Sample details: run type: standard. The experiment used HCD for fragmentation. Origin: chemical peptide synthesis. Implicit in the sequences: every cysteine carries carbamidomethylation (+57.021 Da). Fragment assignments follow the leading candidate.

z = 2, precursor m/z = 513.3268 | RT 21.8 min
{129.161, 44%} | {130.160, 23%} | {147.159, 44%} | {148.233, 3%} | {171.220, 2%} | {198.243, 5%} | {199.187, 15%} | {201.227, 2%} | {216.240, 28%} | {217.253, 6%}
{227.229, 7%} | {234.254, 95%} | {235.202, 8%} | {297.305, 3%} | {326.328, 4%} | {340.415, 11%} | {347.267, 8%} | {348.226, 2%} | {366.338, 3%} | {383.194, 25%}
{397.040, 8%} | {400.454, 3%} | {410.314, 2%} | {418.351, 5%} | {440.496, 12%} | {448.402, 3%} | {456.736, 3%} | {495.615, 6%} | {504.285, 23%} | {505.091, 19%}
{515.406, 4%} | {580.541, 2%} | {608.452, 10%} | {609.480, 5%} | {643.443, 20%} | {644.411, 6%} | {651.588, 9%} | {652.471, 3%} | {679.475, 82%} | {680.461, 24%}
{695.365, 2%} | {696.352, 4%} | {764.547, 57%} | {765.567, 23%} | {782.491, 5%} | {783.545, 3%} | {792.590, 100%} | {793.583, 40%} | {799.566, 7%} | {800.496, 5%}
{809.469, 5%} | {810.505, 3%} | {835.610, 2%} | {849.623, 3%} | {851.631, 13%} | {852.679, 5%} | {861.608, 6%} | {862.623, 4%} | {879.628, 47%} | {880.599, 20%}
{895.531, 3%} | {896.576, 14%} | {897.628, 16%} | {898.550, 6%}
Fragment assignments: 895.531 (y9-NH3)
Candidate sequences:
  LLRPGAAISK, 60%
Measured neutral mass: 1024.639 Da